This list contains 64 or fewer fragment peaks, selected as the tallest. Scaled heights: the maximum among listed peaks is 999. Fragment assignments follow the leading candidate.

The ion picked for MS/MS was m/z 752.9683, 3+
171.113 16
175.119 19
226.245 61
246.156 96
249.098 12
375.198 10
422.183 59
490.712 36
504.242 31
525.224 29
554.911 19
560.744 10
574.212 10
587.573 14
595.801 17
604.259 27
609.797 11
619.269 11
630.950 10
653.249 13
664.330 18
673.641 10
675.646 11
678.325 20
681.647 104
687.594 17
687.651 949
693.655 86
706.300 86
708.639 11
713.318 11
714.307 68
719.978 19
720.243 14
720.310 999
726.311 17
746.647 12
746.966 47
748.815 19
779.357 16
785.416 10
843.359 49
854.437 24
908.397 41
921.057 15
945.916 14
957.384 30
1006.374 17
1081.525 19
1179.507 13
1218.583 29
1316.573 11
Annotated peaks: 175.119 = y1, 246.156 = y2, 375.198 = y3, 504.242 = y4, 619.269 = y5, 706.300 = y6, 843.359 = y7, 422.183 = y7++, 490.712 = y8++, 574.212 = y9++, 653.249 = y11++, 171.113 = b2, 785.416 = b7, 1006.374 = b17++, 525.224 = y9-H3PO4++, 560.744 = y10-H3PO4++, 604.259 = y11-H3PO4++, 854.437 = b8-H3PO4, 1179.507 = b11-H3PO4, 1316.573 = b12-H3PO4, 957.384 = b17-H3PO4++, 720.310 = prec-H3PO4+++, 746.966 = prec-H2O+++
Candidates:
1. AVLDRTES(+79.97)SAS(+79.97)HHSDEEAR (fairly confident, 95%)
Elemental formula: C83H135N29O41P2; Theoretical neutral mass: 2255.8845 Da; Precursor error: -0.7 ppm; Matched intensity: 50%; Bond coverage: 12 of 18; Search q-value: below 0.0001

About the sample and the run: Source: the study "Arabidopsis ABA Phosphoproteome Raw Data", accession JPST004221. Taxon: Arabidopsis thaliana. Conditions of this sample: strain: Col-0; genotype: wild type; material: shoot; treatment: abscisic acid (ABA); dose: 50 µM; time: 90 min; extract: phosphopeptide enrichment (HAMMOC). Proteins were cut into peptides with trypsin. Instrument and fragmentation method: Q Exactive, HCD.